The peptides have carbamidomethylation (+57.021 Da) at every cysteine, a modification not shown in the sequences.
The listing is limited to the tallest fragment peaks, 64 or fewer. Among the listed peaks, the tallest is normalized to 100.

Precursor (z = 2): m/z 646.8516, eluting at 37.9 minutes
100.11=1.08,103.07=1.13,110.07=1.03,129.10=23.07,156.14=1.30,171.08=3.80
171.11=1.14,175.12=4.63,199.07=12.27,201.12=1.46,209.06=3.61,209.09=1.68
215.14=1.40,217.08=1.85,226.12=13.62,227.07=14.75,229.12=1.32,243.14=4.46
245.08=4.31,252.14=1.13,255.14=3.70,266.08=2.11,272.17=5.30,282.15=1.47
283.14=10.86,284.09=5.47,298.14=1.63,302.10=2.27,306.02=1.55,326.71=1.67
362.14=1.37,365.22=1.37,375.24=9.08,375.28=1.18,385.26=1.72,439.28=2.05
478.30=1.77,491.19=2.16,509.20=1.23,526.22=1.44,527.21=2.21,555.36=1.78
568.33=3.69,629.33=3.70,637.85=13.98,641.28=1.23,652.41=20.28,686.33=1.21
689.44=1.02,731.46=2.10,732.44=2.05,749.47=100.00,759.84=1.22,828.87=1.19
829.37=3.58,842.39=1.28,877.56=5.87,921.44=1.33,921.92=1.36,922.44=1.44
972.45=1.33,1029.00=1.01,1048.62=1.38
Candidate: [Acetyl]-DSGNKPPGLLPR
Chance of being right: 0.90
Elemental formula: C56H93N17O18 | Precursor mass error: +0.2 ppm | Share of listed intensity explained: 66% | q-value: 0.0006 | Protein: Glutathione S-transferase kappa 1 (GSTK1, Q9Y2Q3) | Position in protein: 50-61 | Species: Homo sapiens | Observed mass: 1291.689 Da
Annotation: 171.11 internal-GL, 175.12 y1, 217.08 a2, 227.07 b2-H2O, 243.14 internal-NK, 245.08 b2, 252.14 internal-PPG, 255.14 y2-NH3, 272.17 y2, 284.09 b3-H2O, 302.10 b3, 326.71 y6 2+, 365.22 internal-PPGL, 375.24 y7 2+, 385.26 y3, 439.28 y8 2+, 478.30 internal-PPGLL, 526.22 b5-H2O, 527.21 b5-NH3, 555.36 y5, 568.33 y11 2+, 637.85 prec-H2O 2+, 641.28 b6, 652.41 y6, 732.44 y7-NH3, 749.47 y7, 877.56 y8, 1048.62 y10

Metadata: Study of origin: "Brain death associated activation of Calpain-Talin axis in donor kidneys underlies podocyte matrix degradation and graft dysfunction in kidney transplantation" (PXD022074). Sample from Homo sapiens. Sample details: run type: fraction series; material: kidney cortex biopsy, pooled; fraction: gel slice 19. The peptides come from proteins digested with trypsin. Acquisition was done on Q Exactive HF.